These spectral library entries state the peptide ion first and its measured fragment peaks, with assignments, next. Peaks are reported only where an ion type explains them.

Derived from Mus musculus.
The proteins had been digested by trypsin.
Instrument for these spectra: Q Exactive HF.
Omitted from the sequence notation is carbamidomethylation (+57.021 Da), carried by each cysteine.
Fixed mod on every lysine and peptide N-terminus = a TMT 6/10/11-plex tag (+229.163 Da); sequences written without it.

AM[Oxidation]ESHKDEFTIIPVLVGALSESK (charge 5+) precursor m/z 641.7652
102.056;8 E immonium
120.081;17 F immonium
157.097;9 internal VG
169.134;37 internal PV-CO
183.113;5 internal LS-H2O
183.149;4 internal IP-CO
185.165;10 internal VL-CO
189.087;9 internal ES-CO
197.129;40 internal PV
199.072;4 internal ES-H2O
201.124;5 internal LS
211.145;7 internal IP
213.160;8 internal VL
217.082;7 internal ES
228.134;6 internal VGA
230.170;38 intact tag
270.181;7 internal LVG
310.213;19 internal IPV
376.276;66 y1
425.226;7 b7+++
463.308;99 y2
468.240;21 b8+++
517.261;21 b9+++
550.946;72 b10+++
574.345;8 y3-H2O
577.283;6 b3
588.640;51 b11+++
592.351;46 y3
626.335;40 b12+++
637.335;13 b7++
658.686;11 b13+++
661.374;12 y4-H2O
679.383;100 y4
701.857;9 b8++
775.391;12 b9++
792.467;17 y5
816.910;30 b10-H2O++
825.915;41 b10++
873.451;19 b11-H2O++
882.457;63 b11++
902.523;5 y7-H2O
920.527;13 y7
938.999;66 b12++
1037.061;12 b14++
Confidence in the match: very strong, 99%

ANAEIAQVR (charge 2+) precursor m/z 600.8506
101.072;16 Q immonium
102.056;8 E immonium
112.087;9 R-NH3 immonium
158.093;22 y1-NH3
175.119;55 y1
186.088;13 internal NA
200.103;11 internal AQ
201.087;2 internal AE
230.171;81 intact tag
257.161;13 y2-NH3
273.213;21 a1
274.187;6 y2
301.208;19 b1
313.187;6 internal IAQ
314.171;2 internal AEI
315.131;12 internal NAE
385.219;4 y3-NH3
387.255;4 a2
402.245;2 y3
412.253;2 internal IAQV
415.251;21 b2
456.258;2 y4-NH3
458.292;10 a3
473.285;12 y4
486.288;24 b3
569.340;3 y5-NH3
586.368;20 y5
587.334;16 a4
592.338;2 p-NH3++
598.306;2 b4-NH3
615.331;100 b4
700.421;6 a5
715.411;6 y6
728.416;41 b5
782.424;2 b6-NH3
786.447;7 y7
799.451;29 b6
883.466;8 y8-NH3
900.492;12 y8
927.511;10 b7
Confidence in the match: very strong, 99%